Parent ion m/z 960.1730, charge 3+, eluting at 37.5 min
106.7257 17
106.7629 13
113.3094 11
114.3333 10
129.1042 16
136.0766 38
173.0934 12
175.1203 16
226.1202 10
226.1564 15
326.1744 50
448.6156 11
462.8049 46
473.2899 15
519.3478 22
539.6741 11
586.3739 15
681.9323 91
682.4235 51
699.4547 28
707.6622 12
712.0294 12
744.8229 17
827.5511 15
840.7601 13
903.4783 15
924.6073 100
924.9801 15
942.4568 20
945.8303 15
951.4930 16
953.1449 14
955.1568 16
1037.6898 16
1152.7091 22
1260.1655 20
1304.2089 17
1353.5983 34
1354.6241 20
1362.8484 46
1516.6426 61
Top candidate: TATSPYGRDESMGYPLDLPKLLAQVR
Confidence: fairly high, 90%
Other candidates: none close
PTMs: none; Molecular formula: C127H204N34O40S; Calculated monoisotopic mass: 2877.4695 Da; Error: +9.6 ppm; Bonds covered: 11 of 25; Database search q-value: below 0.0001; From protein: Ketoisovalerate oxidoreductase subunit VorA (DEACI_0622, A0A8S0XAK0); Protein positions: 142-167; Measured neutral mass: 2877.497 Da
Annotation:
immonium Y: 136.08
b2: 173.09
y1: 175.12
internal-PK: 226.16
internal-PLD: 326.17
y8^2: 462.80
y4: 473.29
y9^2: 519.35
y5: 586.37
y12^2: 681.93
y6-17: 682.42
y6: 699.45
y7: 827.55
y8: 924.61
y9: 1037.69
y10: 1152.71
b13: 1353.60
y12: 1362.85
b14: 1516.64

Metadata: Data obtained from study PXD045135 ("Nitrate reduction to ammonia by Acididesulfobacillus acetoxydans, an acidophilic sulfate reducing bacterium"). Sampled organism(s): Acididesulfobacillus acetoxydans. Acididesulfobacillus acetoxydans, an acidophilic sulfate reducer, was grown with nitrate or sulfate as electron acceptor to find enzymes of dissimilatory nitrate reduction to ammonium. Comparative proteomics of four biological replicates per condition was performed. Sample conditions: strain: DSM 29876; material: cells; medium: anoxic basal medium with glycerol and yeast extract; time: mid-exponential phase; treatment: sulfate as electron acceptor (20 mM sulfate). Protein cleavage by trypsin. Fragmentation: HCD; instrument: Orbitrap Exploris 480.